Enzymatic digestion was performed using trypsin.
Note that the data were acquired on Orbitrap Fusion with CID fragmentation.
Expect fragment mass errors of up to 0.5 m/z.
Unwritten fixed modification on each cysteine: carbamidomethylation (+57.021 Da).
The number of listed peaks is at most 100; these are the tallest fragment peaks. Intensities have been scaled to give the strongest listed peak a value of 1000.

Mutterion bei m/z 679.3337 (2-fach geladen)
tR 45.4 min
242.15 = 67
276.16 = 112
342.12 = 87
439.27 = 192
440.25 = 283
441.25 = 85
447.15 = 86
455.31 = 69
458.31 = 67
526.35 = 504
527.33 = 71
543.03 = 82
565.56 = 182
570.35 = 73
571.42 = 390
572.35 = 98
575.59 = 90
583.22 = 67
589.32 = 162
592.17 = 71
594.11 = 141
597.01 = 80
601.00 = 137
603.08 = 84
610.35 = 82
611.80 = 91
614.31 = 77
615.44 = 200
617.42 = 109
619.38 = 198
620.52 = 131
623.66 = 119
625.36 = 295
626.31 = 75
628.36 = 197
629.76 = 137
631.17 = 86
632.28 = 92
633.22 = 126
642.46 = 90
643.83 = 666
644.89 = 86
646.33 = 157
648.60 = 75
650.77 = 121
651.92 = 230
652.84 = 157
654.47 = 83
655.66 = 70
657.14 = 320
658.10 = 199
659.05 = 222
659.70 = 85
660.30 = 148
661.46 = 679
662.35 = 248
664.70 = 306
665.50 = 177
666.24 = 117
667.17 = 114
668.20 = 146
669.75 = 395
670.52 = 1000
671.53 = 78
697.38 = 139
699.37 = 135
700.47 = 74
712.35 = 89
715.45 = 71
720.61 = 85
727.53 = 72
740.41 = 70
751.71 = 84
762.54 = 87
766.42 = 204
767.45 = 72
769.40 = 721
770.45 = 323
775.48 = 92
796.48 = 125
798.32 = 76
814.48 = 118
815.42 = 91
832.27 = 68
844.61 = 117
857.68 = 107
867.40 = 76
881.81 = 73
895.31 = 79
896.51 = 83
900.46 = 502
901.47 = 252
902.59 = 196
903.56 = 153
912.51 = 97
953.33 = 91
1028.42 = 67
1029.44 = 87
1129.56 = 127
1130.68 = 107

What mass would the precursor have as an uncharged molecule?
A neutral mass of 1356.653 Da follows from (m/z − 1.00728) × 2.

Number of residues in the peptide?
Residues: 12.

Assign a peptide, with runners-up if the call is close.
1) ESLQMGSVSYTR, 99%

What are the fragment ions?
{"276.16": "y2", "439.27": "y3", "440.25": "b4-H2O", "458.31": "b4", "526.35": "y4", "527.33": "y4 isotope", "571.42": "y10++", "589.32": "b5", "625.36": "y5", "626.31": "y5 isotope", "628.36": "b6-H2O", "646.33": "b6", "670.52": "precursor-H2O++", "712.35": "y6", "715.45": "b7-H2O", "769.40": "y7", "770.45": "y7 isotope", "814.48": "b8-H2O", "900.46": "y8", "1028.42": "y9"}